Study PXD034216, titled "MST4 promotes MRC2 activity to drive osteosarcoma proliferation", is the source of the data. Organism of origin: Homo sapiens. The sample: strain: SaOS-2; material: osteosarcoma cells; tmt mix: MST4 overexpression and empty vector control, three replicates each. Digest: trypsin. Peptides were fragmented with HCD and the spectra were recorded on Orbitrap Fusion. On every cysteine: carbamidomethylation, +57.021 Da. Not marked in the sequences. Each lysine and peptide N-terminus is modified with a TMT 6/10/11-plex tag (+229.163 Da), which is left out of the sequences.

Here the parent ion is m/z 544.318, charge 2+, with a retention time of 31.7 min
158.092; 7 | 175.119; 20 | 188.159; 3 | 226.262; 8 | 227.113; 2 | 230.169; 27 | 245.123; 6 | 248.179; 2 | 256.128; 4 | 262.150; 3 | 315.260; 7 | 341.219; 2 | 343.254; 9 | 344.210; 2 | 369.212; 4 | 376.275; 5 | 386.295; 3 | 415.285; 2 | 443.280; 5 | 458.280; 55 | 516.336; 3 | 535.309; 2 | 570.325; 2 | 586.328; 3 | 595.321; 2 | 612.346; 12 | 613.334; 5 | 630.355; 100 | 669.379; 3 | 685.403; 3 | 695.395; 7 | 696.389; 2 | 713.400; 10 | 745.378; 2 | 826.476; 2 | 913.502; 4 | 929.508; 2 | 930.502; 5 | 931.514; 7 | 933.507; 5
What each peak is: y6 at 630.36, b2 at 458.28, whole tag at 230.17, y1 at 175.12, b4 at 612.35, b5 at 713.40, b1 at 343.25, y1-NH3 at 158.09, b5-H2O at 695.40, a1 at 315.26, y2-NH3 at 245.12, y6-NH3 at 613.33, PGTI internal at 369.21, b7 at 913.50, PGT internal at 256.13, y2 at 262.15, a5 at 685.40, precursor-H2O(2+) at 535.31, y7 at 745.38, b6 at 826.48
Proposed sequence: LDPGTISR
Confidence: very strong, 98%
Modifications: only the fixed ones
Chemical formula: C44[13C]4H83N12[15N]O15
Theoretical neutral mass: 1086.6236 Da
Bond coverage: 6 of 7
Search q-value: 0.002
Order taken from the database: P3-G4